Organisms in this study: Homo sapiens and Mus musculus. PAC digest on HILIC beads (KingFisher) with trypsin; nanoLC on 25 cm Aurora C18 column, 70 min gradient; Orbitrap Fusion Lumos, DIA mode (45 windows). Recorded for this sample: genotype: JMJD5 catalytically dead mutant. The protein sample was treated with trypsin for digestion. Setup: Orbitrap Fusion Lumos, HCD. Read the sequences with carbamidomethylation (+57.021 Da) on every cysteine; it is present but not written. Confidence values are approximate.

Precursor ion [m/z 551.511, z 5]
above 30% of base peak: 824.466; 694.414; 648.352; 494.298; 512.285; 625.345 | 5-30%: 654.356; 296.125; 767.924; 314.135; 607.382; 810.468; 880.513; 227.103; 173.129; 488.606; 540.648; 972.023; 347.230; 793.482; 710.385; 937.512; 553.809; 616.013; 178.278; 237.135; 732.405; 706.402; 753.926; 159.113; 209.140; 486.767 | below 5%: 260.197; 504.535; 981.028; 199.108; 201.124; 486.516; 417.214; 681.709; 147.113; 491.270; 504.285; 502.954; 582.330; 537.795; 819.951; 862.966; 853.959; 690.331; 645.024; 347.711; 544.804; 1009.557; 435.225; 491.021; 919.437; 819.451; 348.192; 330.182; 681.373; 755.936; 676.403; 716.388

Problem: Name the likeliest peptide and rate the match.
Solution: HVYFRSLGPRIHALPESVSIFSLK (near certain)

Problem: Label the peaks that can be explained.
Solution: {"147.11": "y_1+", "173.13": "internal-SL-CO", "199.11": "internal-PE-CO", "201.12": "internal-SL", "209.14": "a_2+", "227.10": "internal-PE", "237.14": "b_2+", "260.20": "y_2+", "296.13": "internal-PES-H2O", "314.14": "internal-PES", "330.18": "internal-SIF-H2O", "347.23": "y_3+", "347.71": "y_6++", "348.19": "internal-SIF", "435.23": "internal-SIFS", "488.61": "b_12+++", "494.30": "y_4+", "504.29": "y_22^5", "512.29": "b_13+++", "544.80": "y_10-H2O++", "553.81": "y_10++", "582.33": "b_15+++", "607.38": "y_5+", "625.35": "b_16+++", "654.36": "b_17+++", "676.40": "y_6-H2O+", "694.41": "y_6+", "716.39": "b_19+++", "732.41": "b_12++", "767.92": "b_13++", "793.48": "y_7+", "824.47": "b_14++", "880.51": "y_8+", "937.51": "b_16++", "972.02": "b_17-H2O++", "981.03": "b_17++", "1009.56": "y_9+"}